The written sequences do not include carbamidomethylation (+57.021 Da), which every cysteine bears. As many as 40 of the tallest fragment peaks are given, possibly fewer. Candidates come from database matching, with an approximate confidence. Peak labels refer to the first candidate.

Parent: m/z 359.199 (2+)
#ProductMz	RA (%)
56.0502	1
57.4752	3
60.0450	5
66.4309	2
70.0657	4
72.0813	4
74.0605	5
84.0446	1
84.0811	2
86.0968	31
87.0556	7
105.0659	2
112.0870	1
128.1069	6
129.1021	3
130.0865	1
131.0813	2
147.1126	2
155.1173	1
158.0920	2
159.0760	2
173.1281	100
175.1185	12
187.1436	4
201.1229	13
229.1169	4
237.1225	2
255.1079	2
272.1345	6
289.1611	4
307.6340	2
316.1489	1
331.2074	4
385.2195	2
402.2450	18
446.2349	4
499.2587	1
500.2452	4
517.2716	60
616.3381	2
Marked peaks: 175.1185: y1 +R, 331.2074: y3 +VG, 446.2349: y4 +D, 616.3381: y6 +GL, 159.0760: b2 +TG, 158.0920: y1-NH3, 74.0605: a1, 131.0813: a2, 72.0813: immonium V, 86.0968: immonium L/I, 112.0870: immonium R-NH3
What it could be:
1. TGLDVGR (90%)
Elemental formula: C29H52N10O11; Calculated monoisotopic mass: 716.3817 Da; Protein: Mitochondrial transcription rescue factor 1 (Mtres1, Q9CQF4); Position in protein: 150-156

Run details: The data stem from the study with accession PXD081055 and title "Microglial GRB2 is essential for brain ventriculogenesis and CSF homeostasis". The sample under study is from Mus musculus. Recorded for this sample: material: whole brain; genotype: microglia-specific Grb2 knockout (Cx3cr1-Cre Grb2 fl/fl); health: hydrocephalus. The digesting enzyme was trypsin. The instrument was Q Exactive Plus, and the fragmentation method was HCD.